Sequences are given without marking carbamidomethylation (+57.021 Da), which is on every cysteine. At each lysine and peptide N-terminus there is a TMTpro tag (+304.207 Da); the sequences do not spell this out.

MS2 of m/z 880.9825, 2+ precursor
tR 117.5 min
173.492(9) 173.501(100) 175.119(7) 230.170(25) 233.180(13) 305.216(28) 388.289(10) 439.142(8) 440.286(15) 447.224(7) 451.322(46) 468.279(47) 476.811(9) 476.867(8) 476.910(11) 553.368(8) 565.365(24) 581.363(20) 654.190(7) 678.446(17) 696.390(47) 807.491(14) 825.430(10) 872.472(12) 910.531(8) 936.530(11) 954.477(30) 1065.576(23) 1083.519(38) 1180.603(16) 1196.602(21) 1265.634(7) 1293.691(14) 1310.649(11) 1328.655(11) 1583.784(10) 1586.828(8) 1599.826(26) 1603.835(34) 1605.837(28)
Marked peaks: [(451.322, "y1"), (565.365, "y2"), (678.446, "y3"), (807.491, "y4"), (936.530, "y5"), (1065.576, "y6"), (1180.603, "y7"), (1293.691, "y8"), (468.279, "b1"), (581.363, "b2"), (696.390, "b3"), (825.430, "b4"), (954.477, "b5"), (1083.519, "b6"), (1196.602, "b7"), (1310.649, "b8"), (440.286, "a1"), (553.368, "a2"), (872.472, "p-NH3 2+"), (305.216, "cleaved tag")]
Proposed sequence: YIDQ(+0.98)EELNK (confidence 0.99)
Mods: deamidation on Q4; Molecular formula: C66[13C]14H127N13[15N]4O26; Precursor mass error: +0.9 ppm; Explained intensity: 57%; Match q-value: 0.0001; Measured neutral mass: 1759.950 Da

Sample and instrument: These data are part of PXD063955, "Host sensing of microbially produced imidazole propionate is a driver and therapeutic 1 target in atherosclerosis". Organism of origin: Mus musculus. The sample was digested using trypsin. Measured on Orbitrap Fusion (HCD).